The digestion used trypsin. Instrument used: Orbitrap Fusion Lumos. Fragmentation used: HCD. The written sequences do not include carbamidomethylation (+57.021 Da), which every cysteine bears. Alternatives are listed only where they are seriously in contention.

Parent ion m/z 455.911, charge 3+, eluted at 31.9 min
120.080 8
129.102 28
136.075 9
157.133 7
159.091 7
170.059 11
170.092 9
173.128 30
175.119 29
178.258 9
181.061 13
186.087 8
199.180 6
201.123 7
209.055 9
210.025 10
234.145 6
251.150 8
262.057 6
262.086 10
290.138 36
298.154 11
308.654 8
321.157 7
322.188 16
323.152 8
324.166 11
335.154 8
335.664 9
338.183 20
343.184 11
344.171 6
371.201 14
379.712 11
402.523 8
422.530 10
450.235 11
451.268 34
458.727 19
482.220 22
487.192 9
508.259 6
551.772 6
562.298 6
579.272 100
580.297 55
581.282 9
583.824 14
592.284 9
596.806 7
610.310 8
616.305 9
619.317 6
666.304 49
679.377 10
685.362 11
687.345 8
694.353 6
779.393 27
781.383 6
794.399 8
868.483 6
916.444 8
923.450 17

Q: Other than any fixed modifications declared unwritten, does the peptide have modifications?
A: No.

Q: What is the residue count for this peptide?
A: Peptide length = 10 residues.

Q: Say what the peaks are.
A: 175.119 = y1, 338.183 = y2, 451.268 = y3, 679.377 = y5, 794.399 = y6, 923.450 = y7, 619.317 = y9++, 687.345 = b5, 344.171 = b5++, 321.157 = y2-NH3, 562.298 = y4-H2O, 610.310 = y9-H2O++, 298.154 = b2-NH3, 335.664 = b5-NH3++, 450.235 = precursor-NH3+++, 136.075 = Y immonium, 159.091 = W immonium

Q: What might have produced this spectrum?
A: KWKEDVELYR
Match confidence: confident, 99%
Further peaks fit a co-eluting peptide: NM[Oxidation]SVHLSPCFR [z=3] - 262.086 = b2, 322.188 = y2, 482.220 = y3, 579.272 = y4, 666.304 = y5, 779.393 = y6, 916.444 = y7